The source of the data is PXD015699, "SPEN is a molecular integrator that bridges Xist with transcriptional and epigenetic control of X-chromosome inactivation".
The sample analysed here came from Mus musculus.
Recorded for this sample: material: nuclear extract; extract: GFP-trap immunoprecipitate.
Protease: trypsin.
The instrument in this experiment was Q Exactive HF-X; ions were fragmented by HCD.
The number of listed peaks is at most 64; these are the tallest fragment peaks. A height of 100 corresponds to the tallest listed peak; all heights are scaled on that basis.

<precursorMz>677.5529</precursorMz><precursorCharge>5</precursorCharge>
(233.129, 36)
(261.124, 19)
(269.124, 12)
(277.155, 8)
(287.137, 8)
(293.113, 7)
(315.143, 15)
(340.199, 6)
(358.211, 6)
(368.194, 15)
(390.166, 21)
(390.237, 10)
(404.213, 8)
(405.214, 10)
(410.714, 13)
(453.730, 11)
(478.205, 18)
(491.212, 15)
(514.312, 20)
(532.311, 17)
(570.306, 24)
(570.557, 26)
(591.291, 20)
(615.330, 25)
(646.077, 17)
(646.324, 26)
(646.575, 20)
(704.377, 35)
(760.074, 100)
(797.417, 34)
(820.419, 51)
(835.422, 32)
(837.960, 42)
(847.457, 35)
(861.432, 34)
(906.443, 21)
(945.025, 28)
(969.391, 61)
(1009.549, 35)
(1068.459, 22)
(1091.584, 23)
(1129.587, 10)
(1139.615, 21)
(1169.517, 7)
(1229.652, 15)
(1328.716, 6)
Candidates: {"WQYLLMAAEPYETIAFKVPSREIDKAEGK": "secure, 99%"}
Mods: none
Theoretical neutral mass: 3382.7271 Da
Explained intensity: 54%
Annotated peaks:
* 233.129 = internal PY-CO
* 261.124 = internal PY
* 277.155 = internal YL
* 293.113 = internal YE
* 315.143 = b(2)+
* 390.166 = internal EPY
* 390.237 = internal YLL
* 404.213 = y(4)+
* 405.214 = internal QYL
* 478.205 = b(3)+
* 491.212 = internal PYET
* 532.311 = y(5)+
* 591.291 = b(4)+
* 615.330 = y(11)++
* 704.377 = b(5)+
* 760.074 = y(20)+++
* 835.422 = b(6)+
* 837.960 = y(15)++
* 906.443 = b(7)+
* 945.025 = y(17)++
* 1009.549 = y(18)++
* 1139.615 = y(20)++
* 1229.652 = y(11)+
* 1328.716 = y(12)+